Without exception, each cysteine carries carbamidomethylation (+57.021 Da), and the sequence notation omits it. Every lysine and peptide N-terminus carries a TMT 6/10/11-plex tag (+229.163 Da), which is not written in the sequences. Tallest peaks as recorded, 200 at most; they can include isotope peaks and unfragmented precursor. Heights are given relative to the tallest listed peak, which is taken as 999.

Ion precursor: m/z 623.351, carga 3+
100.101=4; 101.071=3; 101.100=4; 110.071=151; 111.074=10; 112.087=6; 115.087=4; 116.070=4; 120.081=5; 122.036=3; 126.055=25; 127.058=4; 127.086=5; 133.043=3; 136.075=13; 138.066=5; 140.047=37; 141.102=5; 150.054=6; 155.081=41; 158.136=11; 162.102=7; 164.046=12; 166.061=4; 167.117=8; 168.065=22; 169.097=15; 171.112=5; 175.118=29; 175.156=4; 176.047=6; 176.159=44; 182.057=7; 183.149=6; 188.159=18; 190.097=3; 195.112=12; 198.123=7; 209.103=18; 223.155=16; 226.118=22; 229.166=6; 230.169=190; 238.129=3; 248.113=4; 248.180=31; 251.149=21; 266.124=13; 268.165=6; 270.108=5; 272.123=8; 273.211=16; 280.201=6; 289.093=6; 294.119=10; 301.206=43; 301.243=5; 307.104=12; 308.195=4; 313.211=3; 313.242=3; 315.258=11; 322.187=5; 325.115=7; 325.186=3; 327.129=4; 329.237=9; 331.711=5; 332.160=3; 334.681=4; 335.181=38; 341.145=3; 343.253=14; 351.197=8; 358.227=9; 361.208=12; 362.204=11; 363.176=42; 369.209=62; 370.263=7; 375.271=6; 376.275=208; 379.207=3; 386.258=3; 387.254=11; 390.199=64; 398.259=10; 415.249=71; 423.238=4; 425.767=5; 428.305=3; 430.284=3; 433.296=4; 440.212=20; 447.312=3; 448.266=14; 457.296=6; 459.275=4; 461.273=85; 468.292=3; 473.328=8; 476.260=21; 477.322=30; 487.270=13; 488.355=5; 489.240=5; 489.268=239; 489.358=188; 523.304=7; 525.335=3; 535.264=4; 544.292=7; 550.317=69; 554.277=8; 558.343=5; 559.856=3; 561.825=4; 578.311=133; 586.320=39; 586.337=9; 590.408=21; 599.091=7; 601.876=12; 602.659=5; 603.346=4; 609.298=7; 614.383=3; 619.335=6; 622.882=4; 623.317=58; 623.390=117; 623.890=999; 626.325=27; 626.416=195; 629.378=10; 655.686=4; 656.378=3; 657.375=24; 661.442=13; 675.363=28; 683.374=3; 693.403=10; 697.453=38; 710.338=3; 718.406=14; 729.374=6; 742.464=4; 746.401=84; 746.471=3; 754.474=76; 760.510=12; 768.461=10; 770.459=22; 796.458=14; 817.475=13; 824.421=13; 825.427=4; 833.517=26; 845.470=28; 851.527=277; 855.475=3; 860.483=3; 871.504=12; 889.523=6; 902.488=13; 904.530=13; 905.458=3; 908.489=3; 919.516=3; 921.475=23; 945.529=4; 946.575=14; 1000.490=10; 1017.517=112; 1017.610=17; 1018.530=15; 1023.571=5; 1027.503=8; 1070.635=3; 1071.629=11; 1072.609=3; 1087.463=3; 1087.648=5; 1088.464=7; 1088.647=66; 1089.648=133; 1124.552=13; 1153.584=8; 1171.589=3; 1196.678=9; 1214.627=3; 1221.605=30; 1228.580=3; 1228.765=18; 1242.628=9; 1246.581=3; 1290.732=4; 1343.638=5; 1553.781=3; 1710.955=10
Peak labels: y1 = 376.275, y2 = 489.358, y3 = 626.416, y4 = 697.453, y5 = 754.474, y6 = 851.527, y8 = 1023.571, y9^2+ = 561.825, y11 = 1290.732, b1 = 301.206, b2 = 415.249, b3 = 578.311, b4 = 675.363, b5 = 746.401, b6 = 845.470, b7 = 902.488, b8 = 1017.517, b10 = 1171.589, b11 = 1242.628, b5-NH3 = 729.374, b8-NH3 = 1000.490, b10-H2O = 1153.584, a1 = 273.211, a2 = 387.254, a3 = 550.317, a5 = 718.406, a6 = 817.475, a11 = 1214.627, int. PG-CO = 127.086, int. PA-CO = 141.102, int. PG = 155.081, int. PA = 169.097, int. AV = 171.112, int. AH = 209.103, int. HL-CO = 223.155, int. PGA = 226.118, int. HL = 251.149, int. GAH = 266.124, int. PAV = 268.165, int. GDP = 270.108, int. VGD = 272.123, int. AHL = 322.187, int. PAVG = 325.186, int. GDPG = 327.129, int. YPA = 332.160, int. DPGA = 341.145, int. PGAH = 363.176, int. GAHL = 379.207, int. PAVGD = 440.212, int. PGAHL = 476.260, immonium H = 110.071, immonium Y = 136.075, intact tag = 230.169, immonium H isotope = 111.074
Call: ANYPAVGDPGAHLK (prob. 0.99)
Modified residues: only the fixed ones; Elemental formula: C79[13C]8H136N20[15N]2O23; Calculated mass: 1867.0358 Da; Explained intensity: 43%; Backbone bonds with an ion: 13 of 13; From protein: H15 domain-containing protein (NEMVEDRAFT_v1g91732, A7RSF3); Order not shown by the fragments: none

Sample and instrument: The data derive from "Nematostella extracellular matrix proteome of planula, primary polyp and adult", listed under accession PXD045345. Organism: Nematostella vectensis. Peptides were generated by digestion with trypsin. The instrument was Q Exactive.